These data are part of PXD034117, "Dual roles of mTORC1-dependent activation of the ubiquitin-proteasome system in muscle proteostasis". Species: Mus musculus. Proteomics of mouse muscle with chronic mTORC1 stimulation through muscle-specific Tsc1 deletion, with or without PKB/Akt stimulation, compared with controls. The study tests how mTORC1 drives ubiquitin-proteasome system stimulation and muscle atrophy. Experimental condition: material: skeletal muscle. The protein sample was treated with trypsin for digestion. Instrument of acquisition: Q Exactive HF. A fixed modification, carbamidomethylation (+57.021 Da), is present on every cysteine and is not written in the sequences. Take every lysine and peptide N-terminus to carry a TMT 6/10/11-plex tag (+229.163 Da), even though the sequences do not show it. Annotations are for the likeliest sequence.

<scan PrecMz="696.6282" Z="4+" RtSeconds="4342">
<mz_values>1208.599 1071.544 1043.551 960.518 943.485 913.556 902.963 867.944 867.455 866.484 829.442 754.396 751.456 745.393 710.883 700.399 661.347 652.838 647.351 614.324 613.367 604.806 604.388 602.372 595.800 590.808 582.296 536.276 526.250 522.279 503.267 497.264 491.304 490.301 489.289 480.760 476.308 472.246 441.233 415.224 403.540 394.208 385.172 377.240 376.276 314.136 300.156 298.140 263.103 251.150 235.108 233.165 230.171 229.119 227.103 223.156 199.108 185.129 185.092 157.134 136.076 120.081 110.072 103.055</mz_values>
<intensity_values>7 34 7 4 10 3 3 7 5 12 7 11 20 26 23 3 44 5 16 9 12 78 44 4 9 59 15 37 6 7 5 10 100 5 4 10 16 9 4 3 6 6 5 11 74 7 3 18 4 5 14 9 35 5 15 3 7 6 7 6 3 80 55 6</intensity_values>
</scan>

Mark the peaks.
y1 +K	376.28
y2 +D	491.30
y3 +L	604.39
y4 +F	751.46
y5 +D	866.48
b1 +F	377.24
b2 +V	476.31
b3 +H	613.37
b4 +S	700.40
b5 +E	829.44
b5 2+	415.22
b6 +N	943.49
b6 2+	472.25
b7 +Q	1071.54
b7 2+	536.28
b8 +H	1208.60
b8 2+	604.81
b8 3+	403.54
b9 2+ +L	661.35
b9 3+	441.23
b10 2+ +V	710.88
b11 2+ +S	754.40
b11 3+	503.27
b14 2+ +PEA	902.96
b8-H2O 2+	595.80
b9-NH3 2+	652.84
b11-H2O 2+	745.39
a7	1043.55
internal-AL-CO	157.13
internal-SP	185.09
internal-AL	185.13
internal-PE-CO	199.11
internal-HL-CO	223.16
internal-PE	227.10
internal-LD	229.12
internal-DF-CO	235.11
internal-HL	251.15
internal-DF	263.10
internal-PEA	298.14
internal-ALD	300.16
internal-SPE	314.14
internal-SPEA	385.17
internal-PEALD	526.25
immonium H	110.07
immonium F	120.08
tag ion	230.17

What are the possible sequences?
FVHSENQHLVSPEALDFLDK - 99%

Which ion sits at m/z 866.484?
m/z 866.484 is identified as y5, representing the last 5 residues (DFLDK), charge 1+.

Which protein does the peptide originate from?
Casein kinase II subunit alpha (Csnk2a1, Q60737), residues 284 to 303.

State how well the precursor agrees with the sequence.
From the calculated m/z, 696.6247, an error of +5.1 ppm follows.

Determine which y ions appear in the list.
y1, y2, y3, y4 and y5.